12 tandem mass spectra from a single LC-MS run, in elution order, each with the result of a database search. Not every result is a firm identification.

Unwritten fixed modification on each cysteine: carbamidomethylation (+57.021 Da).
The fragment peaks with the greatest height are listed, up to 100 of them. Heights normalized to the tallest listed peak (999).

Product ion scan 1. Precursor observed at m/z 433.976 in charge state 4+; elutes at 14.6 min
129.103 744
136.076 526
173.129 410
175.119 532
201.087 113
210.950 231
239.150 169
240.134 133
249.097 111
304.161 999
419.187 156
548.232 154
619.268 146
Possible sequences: {"KQPVKVAYAEAEDER": "very likely"}
Modifications: none
Chemical formula: C75H121N21O26
From protein: NADP-dependent malic enzyme (CCNA_02704, A0A0H3CCV7)
Stretches of unproven order: K1-E10
Matched peaks:
136.08	Imm-Y
175.12	y1
201.09	internal AE
239.15	b2-H2O
240.13	b2-NH3
304.16	y2
419.19	y3
548.23	y4
619.27	y5

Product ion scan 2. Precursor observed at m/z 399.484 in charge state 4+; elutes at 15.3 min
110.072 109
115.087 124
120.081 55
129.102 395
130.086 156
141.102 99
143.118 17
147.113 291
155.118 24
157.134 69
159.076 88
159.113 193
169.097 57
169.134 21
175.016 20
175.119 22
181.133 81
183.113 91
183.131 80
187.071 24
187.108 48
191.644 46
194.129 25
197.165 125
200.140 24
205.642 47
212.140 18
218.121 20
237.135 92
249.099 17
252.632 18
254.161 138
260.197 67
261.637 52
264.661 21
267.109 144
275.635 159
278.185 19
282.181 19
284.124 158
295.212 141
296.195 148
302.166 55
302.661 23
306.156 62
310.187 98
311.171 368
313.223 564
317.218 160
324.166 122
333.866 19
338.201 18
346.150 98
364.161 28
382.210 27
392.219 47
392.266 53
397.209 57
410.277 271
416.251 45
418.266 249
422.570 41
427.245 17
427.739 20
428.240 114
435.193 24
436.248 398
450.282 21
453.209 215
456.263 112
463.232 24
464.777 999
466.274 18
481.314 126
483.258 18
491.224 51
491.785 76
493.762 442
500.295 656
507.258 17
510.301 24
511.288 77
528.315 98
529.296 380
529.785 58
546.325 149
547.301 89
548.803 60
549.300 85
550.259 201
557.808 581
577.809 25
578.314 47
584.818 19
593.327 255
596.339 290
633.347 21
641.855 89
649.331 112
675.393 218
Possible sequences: {"KALPADAPRPGAFRK": "near certain"}
Modifications: none
Chemical formula: C72H119N23O18
From protein: Large ribosomal subunit protein uL3 (rplC, Q9A8V3)
Stretches of unproven order: K1-A2, P10-A12, F13-R14
Matched peaks:
120.08	Imm-F
129.10	y1-H2O
130.09	y1-NH3
141.10	internal PA-CO
147.11	y1
159.08	internal AD-CO
169.10	internal PA
183.11	b2-NH3
187.07	internal AD
200.14	b2
205.64	b4²⁺
254.16	internal PR
282.18	internal ALP
284.12	internal PAD
295.21	b3-H2O
296.20	b3-NH3
310.19	y8³⁺
313.22	b3
333.87	y9³⁺
338.20	y6²⁺
392.27	b4-H2O
397.21	internal LPAD
410.28	b4
416.25	y7²⁺
428.24	y12³⁺
450.28	y3
456.26	y8-NH3²⁺
464.78	y8²⁺
481.31	b5
491.79	y9-NH3²⁺
500.30	y9²⁺
529.30	b11-NH3²⁺
548.80	y10-H2O²⁺
549.30	y10-NH3²⁺
557.81	y10²⁺
584.82	y11-NH3²⁺
593.33	y11²⁺
596.34	b6
633.35	y12-NH3²⁺
641.86	y12²⁺
675.39	y6

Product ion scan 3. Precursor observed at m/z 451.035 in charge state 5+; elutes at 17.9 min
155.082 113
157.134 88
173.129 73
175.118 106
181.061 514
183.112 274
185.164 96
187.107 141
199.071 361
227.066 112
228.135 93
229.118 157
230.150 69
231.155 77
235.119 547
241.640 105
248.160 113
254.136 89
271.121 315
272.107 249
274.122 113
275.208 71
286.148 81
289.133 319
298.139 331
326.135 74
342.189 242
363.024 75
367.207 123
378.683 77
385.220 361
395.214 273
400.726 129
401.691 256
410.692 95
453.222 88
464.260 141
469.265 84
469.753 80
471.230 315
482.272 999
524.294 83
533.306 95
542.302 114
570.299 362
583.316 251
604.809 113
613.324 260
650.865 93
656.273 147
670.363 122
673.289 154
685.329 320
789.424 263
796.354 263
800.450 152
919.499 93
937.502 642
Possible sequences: {"EDVERGQVLCKPGSITPHTK": "very likely"}
Modifications: only the fixed ones
Chemical formula: C95H159N29O32S
From protein: Elongation factor Tu (tufA, Q99QM0)
Stretches of unproven order: E1-L9, G13-I15, T19-K20
Matched peaks:
227.07	b2-H2O
230.15	y2-H2O
241.64	y4²⁺
248.16	y2
326.14	b3-H2O
342.19	internal RGQ
367.21	y3-H2O
385.22	y3
464.26	y4-H2O
469.27	y9²⁺
471.23	b12³⁺
482.27	y4
524.29	y10-H2O²⁺
533.31	y10²⁺
583.32	y5
604.81	y11-NH3²⁺
613.32	y11²⁺
796.35	b7-H2O
919.50	y9-H2O
937.50	y9

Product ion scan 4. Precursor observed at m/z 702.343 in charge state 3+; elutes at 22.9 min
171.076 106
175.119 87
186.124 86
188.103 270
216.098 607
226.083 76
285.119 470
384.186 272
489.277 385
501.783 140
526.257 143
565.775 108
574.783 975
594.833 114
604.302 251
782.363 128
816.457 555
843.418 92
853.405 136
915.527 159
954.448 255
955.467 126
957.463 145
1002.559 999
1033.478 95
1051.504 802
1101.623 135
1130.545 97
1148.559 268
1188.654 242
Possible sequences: {"GKVTDVENNPPTAYDETVR": "very likely"}
Modifications: none
Chemical formula: C89H141N25O34
From protein: Lipoprotein (CCNA_03167, A0A0H3CCJ3)
Stretches of unproven order: G1-K2, V3-N8, Y14-V18
Matched peaks:
175.12	y1
186.12	b2
526.26	y9²⁺
565.78	y10-H2O²⁺
574.78	y10²⁺
782.36	y6
843.42	b8
853.41	y7
954.45	y8
957.46	b9
1051.50	y9
1130.55	y10-H2O
1148.56	y10
Further peaks fit a co-eluting peptide: NTSVSVLVDGKER (2+), giving b2 216.10, y4 489.28, y5 604.30, y7 816.46, y8 915.53, y9 1002.56, y10 1101.62, y11 1188.65

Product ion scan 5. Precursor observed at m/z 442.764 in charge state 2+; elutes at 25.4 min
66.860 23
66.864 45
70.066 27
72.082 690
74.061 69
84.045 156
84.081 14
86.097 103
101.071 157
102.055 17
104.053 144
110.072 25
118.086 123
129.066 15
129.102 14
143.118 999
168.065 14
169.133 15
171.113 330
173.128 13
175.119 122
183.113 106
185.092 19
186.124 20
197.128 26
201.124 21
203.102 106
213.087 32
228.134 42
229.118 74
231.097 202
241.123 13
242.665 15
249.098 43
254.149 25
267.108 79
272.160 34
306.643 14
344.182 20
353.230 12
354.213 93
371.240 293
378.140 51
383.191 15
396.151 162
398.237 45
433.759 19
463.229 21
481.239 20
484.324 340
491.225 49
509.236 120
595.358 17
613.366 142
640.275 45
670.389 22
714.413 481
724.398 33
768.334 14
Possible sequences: {"AVTELPVR": "near certain"}
Modifications: none
Chemical formula: C39H69N11O12
From protein: beta-glucosidase (CCNA_03149, A0A0H3CBJ4)
Stretches of unproven order: A1-V2, P6-V7
Matched peaks:
70.07	Imm-P
72.08	Imm-V
74.06	Imm-T
84.05	Imm-E-H2O
86.10	Imm-L/I
102.06	Imm-E
143.12	a2
169.13	internal PV-CO
171.11	b2
173.13	internal VT-CO
175.12	y1
183.11	internal VT-H2O
197.13	internal PV
201.12	internal VT
203.10	internal TE-CO
213.09	internal TE-H2O
231.10	internal TE
242.67	y4²⁺
254.15	b3-H2O
272.16	b3
344.18	internal TEL
353.23	y3-H2O
354.21	y3-NH3
371.24	y3
383.19	b4-H2O
398.24	y7-H2O²⁺
433.76	p-H2O²⁺
484.32	y4
595.36	y5-H2O
613.37	y5
714.41	y6

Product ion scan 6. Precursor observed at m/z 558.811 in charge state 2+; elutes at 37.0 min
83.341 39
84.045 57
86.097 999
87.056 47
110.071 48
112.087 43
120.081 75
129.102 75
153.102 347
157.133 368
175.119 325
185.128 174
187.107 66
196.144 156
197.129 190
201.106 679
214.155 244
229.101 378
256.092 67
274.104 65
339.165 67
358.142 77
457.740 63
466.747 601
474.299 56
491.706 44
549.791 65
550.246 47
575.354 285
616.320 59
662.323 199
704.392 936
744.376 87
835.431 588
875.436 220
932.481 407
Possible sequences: {"LAPMETLSVR": "very likely"}
Modifications: none
Chemical formula: C48H85N13O15S
From protein: Acylamino-acid-releasing enzyme (CCNA_03839, A0A0H3CEH6)
Stretches of unproven order: L1-A2, L7-V9
Matched peaks:
84.05	Imm-E-H2O
86.10	Imm-L/I
112.09	Imm-R-NH3
157.13	a2
175.12	y1
185.13	b2
187.11	internal SV
201.11	internal PM-CO
229.10	internal PM
358.14	internal PME
457.74	y8-H2O²⁺
466.75	y8²⁺
474.30	y4
575.35	y5
704.39	y6
835.43	y7
932.48	y8

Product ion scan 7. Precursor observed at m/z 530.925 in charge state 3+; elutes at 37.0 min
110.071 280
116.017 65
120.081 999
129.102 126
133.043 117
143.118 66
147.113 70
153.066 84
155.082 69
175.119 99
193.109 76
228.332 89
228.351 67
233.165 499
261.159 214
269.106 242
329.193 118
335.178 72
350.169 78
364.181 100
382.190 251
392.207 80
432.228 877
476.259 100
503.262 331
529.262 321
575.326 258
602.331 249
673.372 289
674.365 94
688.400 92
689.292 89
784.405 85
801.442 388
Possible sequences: {"HMLFCTQAVAPGMK": "near certain"}
Modifications: only the fixed ones
Chemical formula: C69H111N19O18S3
From protein: D-xylose 1-dehydrogenase (xylB, B8H1Z0)
Stretches of unproven order: H1-M2, G12-M13
Matched peaks:
110.07	Imm-H
120.08	Imm-F
129.10	y1-H2O
133.04	Imm-C(cam)
147.11	y1
155.08	internal PG
233.17	internal LF-CO
261.16	internal LF
269.11	b2
335.18	y3
364.18	b3-H2O
382.19	b3
432.23	y4
503.26	y5
529.26	b4
602.33	y6
673.37	y7
689.29	b5
784.41	y8-NH3
801.44	y8

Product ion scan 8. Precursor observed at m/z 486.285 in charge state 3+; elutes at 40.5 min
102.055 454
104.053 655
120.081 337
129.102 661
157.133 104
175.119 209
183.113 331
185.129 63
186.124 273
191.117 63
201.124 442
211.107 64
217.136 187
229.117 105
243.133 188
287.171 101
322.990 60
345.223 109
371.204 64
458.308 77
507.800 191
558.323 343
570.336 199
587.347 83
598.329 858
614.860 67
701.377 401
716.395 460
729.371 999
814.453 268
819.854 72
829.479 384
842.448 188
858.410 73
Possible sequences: {"EVITGKIEELGLR": "near certain"}
Modifications: none
Chemical formula: C64H113N17O21
From protein: NADP-dependent malic enzyme (CCNA_02704, A0A0H3CCV7)
Stretches of unproven order: E1-V2, G5-K6, G11-L12
Matched peaks:
102.06	a1
175.12	y1
201.12	a2
211.11	b2-H2O
229.12	b2
287.17	internal TGK
345.22	y3
458.31	y4
507.80	y9²⁺
558.32	y10²⁺
587.35	y5
614.86	y11²⁺
716.40	y6
829.48	y7

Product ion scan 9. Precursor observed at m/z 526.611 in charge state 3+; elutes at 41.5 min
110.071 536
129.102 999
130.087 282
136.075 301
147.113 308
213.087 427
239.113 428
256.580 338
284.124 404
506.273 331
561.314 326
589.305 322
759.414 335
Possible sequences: {"HTGPLTPDAAEDLLK": "very likely"}
Modifications: none
Chemical formula: C69H112N18O24
From protein: Thiol:disulfide interchange protein tlpA (CCNA_03788, A0A0H3CED5)
Stretches of unproven order: H1-T2, G3-L5, T6-D8, A9-L14
Matched peaks:
110.07	Imm-H
129.10	y1-H2O
130.09	y1-NH3
147.11	y1
213.09	internal PD
239.11	b2
284.12	internal PDA
506.27	b5
589.31	b6-H2O
759.41	y7

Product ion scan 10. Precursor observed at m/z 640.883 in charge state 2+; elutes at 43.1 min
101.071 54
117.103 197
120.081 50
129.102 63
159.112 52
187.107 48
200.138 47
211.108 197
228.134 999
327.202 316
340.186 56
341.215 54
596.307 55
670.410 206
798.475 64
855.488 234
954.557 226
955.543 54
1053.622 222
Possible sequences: {"VQVVGGAPLEALK": "very likely"}
Modifications: none
Chemical formula: C58H101N15O17
From protein: FMN-binding nitroreductase family enzyme (CCNA_00327, A0A0H3C5M4)
Stretches of unproven order: V1-Q2, G6-A7, P8-K13
Matched peaks:
101.07	Imm-Q
129.10	y1-H2O
200.14	a2
211.11	b2-NH3
228.13	b2
327.20	b3
340.19	internal PLE
670.41	y6
798.48	y8
855.49	y9
954.56	y10
1053.62	y11

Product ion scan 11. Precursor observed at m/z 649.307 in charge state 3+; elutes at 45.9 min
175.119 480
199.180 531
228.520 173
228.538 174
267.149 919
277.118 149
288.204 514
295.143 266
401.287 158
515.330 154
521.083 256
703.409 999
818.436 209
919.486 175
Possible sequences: {"FFLHYGDM[Oxidation]TDSTNLIR": "near certain"}
Modifications: oxidation on M8
Chemical formula: C87H128N22O27S
From protein: GDP-mannose 4,6-dehydratase (gmd, A0A0H3C5Y5)
Stretches of unproven order: L3-M8, S11-T12
Matched peaks:
175.12	y1
267.15	a2
288.20	y2
295.14	b2
401.29	y3
515.33	y4
703.41	y6
818.44	y7
919.49	y8

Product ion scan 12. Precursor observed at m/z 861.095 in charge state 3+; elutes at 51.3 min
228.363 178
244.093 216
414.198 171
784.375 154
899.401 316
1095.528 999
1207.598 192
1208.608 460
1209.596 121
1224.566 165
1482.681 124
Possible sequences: {"ASSPAGKFLIDNGVEPVDFNGYGAR": "toss-up"}
Matched peaks:
414.20	b5
784.38	y7
899.40	y8
1095.53	y10
1224.57	y11

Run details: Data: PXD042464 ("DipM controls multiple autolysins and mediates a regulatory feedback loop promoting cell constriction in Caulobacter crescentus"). Sample organism: Caulobacter vibrioides. Recorded for this sample: strain: NA1000 derivative; material: cells; extract: anti-FLAG co-immunoprecipitation after formaldehyde crosslinking. Digestion was done with trypsin. Instrument and fragmentation method: Q Exactive Plus, HCD.